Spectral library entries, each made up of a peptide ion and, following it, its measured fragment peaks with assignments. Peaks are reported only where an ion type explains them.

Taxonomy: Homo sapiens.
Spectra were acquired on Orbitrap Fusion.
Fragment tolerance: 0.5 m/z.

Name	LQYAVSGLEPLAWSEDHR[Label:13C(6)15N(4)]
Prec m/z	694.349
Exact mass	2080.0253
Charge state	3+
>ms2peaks
mass=159.02, height=17 W immonium;
mass=185.13, height=33 y1;
mass=225.10, height=17 b2-NH3;
mass=242.12, height=52 b2;
mass=322.20, height=73 y2;
mass=405.13, height=16 b3;
mass=560.89, height=28 y9^2;
mass=653.27, height=21 y5;
mass=839.31, height=39 y6;
mass=840.27, height=21 y6 iso1;
mass=910.33, height=45 y7;
mass=911.28, height=14 y7 iso1;
mass=1120.49, height=100 y9;
mass=1121.47, height=62 y9 iso1;
mass=1249.54, height=17 y10;
mass=1506.66, height=14 y13
END
Chance of being right: 0.99

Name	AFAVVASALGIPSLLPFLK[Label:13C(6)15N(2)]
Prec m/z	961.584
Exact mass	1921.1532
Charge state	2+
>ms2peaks
mass=219.11, height=21 b2;
mass=268.16, height=12 y2;
mass=290.14, height=36 b3;
mass=361.18, height=22 a4;
mass=389.22, height=29 b4;
mass=415.25, height=9 y3;
mass=460.26, height=16 a5;
mass=488.25, height=10 b5;
mass=512.32, height=100 y4;
mass=513.32, height=21 y4 iso1;
mass=559.30, height=9 b6;
mass=625.37, height=16 y5;
mass=628.29, height=11 b7-H2O;
mass=646.24, height=8 b7;
mass=699.28, height=10 b8-H2O;
mass=922.53, height=77 y8;
mass=923.50, height=28 y8 iso1;
mass=1035.56, height=11 y9;
mass=1092.61, height=42 y10;
mass=1093.59, height=19 y10 iso1;
mass=1205.72, height=21 y11;
mass=1206.69, height=11 y11 iso1;
mass=1276.74, height=10 y12;
mass=1363.72, height=15 y13;
mass=1364.71, height=9 y13 iso1;
mass=1434.76, height=14 y14;
mass=1435.76, height=11 y14 iso1;
mass=1533.82, height=8 y15
END
Chance of being right: 0.99